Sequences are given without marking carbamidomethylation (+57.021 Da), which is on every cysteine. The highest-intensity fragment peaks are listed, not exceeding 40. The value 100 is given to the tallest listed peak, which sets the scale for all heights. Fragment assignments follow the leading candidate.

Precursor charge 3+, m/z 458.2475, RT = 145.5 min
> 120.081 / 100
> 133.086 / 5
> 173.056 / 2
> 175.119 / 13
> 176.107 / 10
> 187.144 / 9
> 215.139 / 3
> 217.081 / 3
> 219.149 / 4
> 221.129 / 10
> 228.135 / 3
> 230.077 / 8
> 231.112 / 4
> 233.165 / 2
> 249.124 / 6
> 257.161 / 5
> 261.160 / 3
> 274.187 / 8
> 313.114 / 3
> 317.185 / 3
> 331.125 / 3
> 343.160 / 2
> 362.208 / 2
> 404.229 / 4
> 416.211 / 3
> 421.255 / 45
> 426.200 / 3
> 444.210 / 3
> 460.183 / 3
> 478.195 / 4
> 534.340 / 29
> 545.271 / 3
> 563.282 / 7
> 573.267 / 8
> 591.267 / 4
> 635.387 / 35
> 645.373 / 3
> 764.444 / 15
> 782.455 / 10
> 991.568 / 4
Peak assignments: [(120.081, "immonium F"), (421.255, "y3"), (635.387, "y5"), (534.340, "y4"), (764.444, "y6-H2O"), (175.119, "y1"), (221.129, "a2"), (782.455, "y6"), (187.144, "internal-TL-CO"), (230.077, "internal-DGG"), (573.267, "b6-H2O"), (274.187, "y2"), (249.124, "b2"), (257.161, "y2-NH3"), (991.568, "y9-H2O"), (404.229, "y3-NH3"), (478.195, "b5"), (231.112, "b2-H2O"), (331.125, "internal-TDGG"), (261.160, "internal-LF"), (460.183, "b5-H2O"), (215.139, "internal-TL"), (217.081, "internal-TD"), (228.135, "internal-GGL"), (343.160, "internal-DGGL"), (173.056, "internal-DG"), (233.165, "internal-LF-CO"), (362.208, "internal-LFT")]
Matches:
1. FTDGGLFTLFVR, probability 99%
Monoisotopic mass: 1371.7187 Da; Precursor error: +1.4 ppm; Intensity explained: 87%; Bonds covered: 8 of 11; From protein: Cytochrome b-c1 complex subunit 2, mitochondrial (QCR2, P07257); Taxon: Saccharomyces cerevisiae

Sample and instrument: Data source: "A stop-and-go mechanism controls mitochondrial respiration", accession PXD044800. The sample originates from Saccharomyces cerevisiae. Mitochondria solubilised in digitonin for blue-native PAGE slices, or in Laemmli buffer for SDS-PAGE sections; in-gel tryptic digestion; nano-LC C18 reversed phase; Orbitrap Exploris 480, positive mode, data-dependent HCD MS/MS, label-free. Experimental condition: material: mitochondria. Digestion: trypsin. The measurements were made on Orbitrap Exploris 480.